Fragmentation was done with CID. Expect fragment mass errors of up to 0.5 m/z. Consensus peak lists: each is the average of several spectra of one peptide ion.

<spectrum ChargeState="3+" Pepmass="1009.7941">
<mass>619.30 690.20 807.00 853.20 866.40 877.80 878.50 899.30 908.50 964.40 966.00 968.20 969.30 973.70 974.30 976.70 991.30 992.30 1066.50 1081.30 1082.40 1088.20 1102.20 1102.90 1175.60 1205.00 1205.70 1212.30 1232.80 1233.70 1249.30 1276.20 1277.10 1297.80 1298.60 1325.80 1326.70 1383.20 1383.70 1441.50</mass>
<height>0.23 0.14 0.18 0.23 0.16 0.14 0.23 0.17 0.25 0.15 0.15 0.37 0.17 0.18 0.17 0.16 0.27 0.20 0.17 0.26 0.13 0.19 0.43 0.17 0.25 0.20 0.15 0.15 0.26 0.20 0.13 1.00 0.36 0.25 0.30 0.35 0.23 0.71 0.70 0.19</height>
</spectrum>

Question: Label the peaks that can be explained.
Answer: y6+ 619.30, y7+ +A 690.20, y8+ +Y 853.20, y9+ +D 968.20, y10+ +L 1081.30, y11+ +M 1212.30, y20++ 1066.50, y21++ +A 1102.20, y22++ +F 1175.60, y24++ +SN 1276.20, y25++ +V 1325.80, y26++ +D 1383.20, b17++ 908.50, b18++ +M 973.70, b20++ +LD 1088.20, b22++ +YA 1205.00, b24++ +GQ 1297.80, b27++ +DAT 1441.50, b17-H2O++ 899.30, y9+ 13C 969.30, y10+ 13C 1082.40

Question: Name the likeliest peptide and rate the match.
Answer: VYDVSNFADDHPGGLDIMLDYAGQDATK - 99%

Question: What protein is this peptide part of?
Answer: Probable cytochrome b5 1 (SPBC29A10.16c, O94391), residues 28 to 55.

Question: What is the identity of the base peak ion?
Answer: Ion: y24++. m/z: 1276.20. Corresponds to the last 24 residues (SNFADDHPGGLDIMLDYAGQDATK), charge 2+.

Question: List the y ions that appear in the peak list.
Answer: y6, y7, y8, y9, y10, y11, y20, y21, y22, y24, y25 and y26.